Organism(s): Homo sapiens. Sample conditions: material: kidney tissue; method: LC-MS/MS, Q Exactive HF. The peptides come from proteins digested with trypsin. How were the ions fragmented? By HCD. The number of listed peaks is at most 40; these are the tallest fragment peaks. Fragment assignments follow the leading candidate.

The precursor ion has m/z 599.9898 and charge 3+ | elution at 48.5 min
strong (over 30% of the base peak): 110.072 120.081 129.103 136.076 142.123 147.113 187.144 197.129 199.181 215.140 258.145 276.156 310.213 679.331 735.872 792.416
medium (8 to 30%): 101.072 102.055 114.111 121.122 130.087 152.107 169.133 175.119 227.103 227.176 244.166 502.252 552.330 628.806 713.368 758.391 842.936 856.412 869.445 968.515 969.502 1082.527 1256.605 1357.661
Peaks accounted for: {"147.113": "y1+ +K", "276.156": "y2+ +E", "502.252": "y4+ +PE", "869.445": "y7+ +RPN", "968.515": "y8+ +V", "1256.605": "y10+ +C[Carbamidomethyl]Q", "628.806": "y10++", "1357.661": "y11+ +T", "679.331": "y11++", "735.872": "y12++ +L", "792.416": "y13++ +L", "842.936": "y14++ +T", "215.140": "b2+ +LT", "129.103": "y1-H2O+", "130.087": "y1-NH3+", "258.145": "y2-H2O+", "197.129": "b2-H2O+", "310.213": "b3-H2O+", "187.144": "a2+", "199.181": "int(LL-CO)", "227.103": "int(PE)", "227.176": "int(LL)", "101.072": "imm Q", "102.055": "imm E"}
Likeliest peptide: LTLLTC[Carbamidomethyl]QVRPNPEEK (confidence 99%)
Modified residues: carbamidomethylation on C6; Molecular formula: C77H132N22O25S; Share of listed intensity explained: 72%; Backbone bonds with an ion: 10 of 14